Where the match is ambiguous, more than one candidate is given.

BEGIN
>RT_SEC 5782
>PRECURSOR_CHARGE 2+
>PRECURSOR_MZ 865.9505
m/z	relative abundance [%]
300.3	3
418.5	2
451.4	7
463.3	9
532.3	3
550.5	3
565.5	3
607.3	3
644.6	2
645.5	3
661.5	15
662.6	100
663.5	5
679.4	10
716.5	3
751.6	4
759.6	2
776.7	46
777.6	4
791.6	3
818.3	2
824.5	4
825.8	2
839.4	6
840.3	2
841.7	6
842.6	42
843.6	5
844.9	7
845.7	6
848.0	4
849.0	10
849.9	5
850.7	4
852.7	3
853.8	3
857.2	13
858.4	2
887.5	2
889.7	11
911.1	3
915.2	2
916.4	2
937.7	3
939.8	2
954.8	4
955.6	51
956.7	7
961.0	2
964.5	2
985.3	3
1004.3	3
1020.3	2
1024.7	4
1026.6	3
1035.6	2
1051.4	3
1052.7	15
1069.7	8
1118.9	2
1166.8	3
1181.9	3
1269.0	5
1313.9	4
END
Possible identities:
#1 [+42.0106]-GSLYSEYLNPNK[+304.2071], probability 0.99
Modifications: acetylation on the N-terminus and a TMTpro tag on K12
Elemental formula: C72[13C]7H120N16[15N]2O25
Calculated mass: 1729.8848 Da
Mass error: +1.0 ppm
Share of listed intensity explained: 75%
Cleavages seen: 9 of 11
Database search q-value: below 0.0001
Protein: Sphingosine 1-phosphate receptor 2 (S1PR2, O95136)
Location: 2-13
Protein's organism: Homo sapiens
Order not fixed by the main ion series: G1-L3
Fragment matches: y3 (662.6), b8 (955.6), y4 (776.7), b7 (842.6), y6 (1052.7), b6-H2O (661.5), prec-H2O^2 (857.2), y5 (889.7), b6 (679.4), b4 (463.3), b9 (1069.7), y1 (451.4), b8 isotope (956.7), b7 isotope (843.6), y3 isotope (663.5), b7-H2O (824.5), y4 isotope (777.6), y2 (565.5), b3 (300.3), y3-NH3 (645.5), y9^2 (716.5), b5 (550.5), y7 (1181.9), b10 (1166.8), b5-H2O (532.3), y3-H2O (644.6), y4-NH3 (759.6)

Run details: Sample source (organism): Homo sapiens. Experimental condition: strain: Ramos; material: cells. Digestion: trypsin. Fragmentation mode: CID. Low-resolution MS/MS; allow 0.5 m/z on fragment masses.